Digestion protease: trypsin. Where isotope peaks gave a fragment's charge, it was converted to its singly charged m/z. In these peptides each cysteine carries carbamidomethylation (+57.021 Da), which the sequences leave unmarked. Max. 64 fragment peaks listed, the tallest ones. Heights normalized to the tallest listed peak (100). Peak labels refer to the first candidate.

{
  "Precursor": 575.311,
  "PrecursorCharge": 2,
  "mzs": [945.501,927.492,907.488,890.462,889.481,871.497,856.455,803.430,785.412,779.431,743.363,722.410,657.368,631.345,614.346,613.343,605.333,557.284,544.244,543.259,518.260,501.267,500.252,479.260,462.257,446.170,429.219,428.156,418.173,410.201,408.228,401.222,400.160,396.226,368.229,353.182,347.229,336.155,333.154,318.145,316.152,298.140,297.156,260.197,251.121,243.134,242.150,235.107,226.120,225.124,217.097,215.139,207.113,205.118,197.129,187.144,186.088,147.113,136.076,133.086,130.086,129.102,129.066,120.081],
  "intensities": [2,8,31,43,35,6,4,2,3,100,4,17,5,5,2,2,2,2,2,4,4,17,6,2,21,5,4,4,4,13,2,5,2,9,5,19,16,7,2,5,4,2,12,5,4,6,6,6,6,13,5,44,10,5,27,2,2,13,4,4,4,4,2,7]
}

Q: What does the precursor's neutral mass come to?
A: 1148.607 Da [(m/z − 1.00728) × 2].

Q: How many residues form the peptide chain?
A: It contains 10 residues.

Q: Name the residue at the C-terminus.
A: That is lysine (K).

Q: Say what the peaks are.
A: 779.431 is y7; 215.139 is a2; 890.462 is y8-NH3; 889.481 is y8-H2O; 907.488 is y8; 462.257 is y4; 353.182 is b3-H2O; 722.410 is y6; 347.229 is y3; 410.201 is b4-H2O; 225.124 is b2-H2O; 147.113 is y1; 120.081 is Imm-F; 242.150 is internal-LQ; 243.134 is b2; 260.197 is y2; 129.102 is y1-H2O; 130.086 is y1-NH3; 316.152 is internal-LDS; 298.140 is internal-LDS-H2O; 333.154 is internal-QGF; 186.088 is internal-QG

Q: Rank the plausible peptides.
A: ELQGFLDSIK
Estimated confidence: 99%

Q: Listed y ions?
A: y1, y2, y3, y4, y6, y7 and y8.

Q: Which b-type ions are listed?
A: b2.

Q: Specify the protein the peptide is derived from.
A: Negative elongation factor B (LOC118266036, A0A2H1WV41, Spodoptera frugiperda), residues 287 to 296 (not unique: other genes encoding it, 1).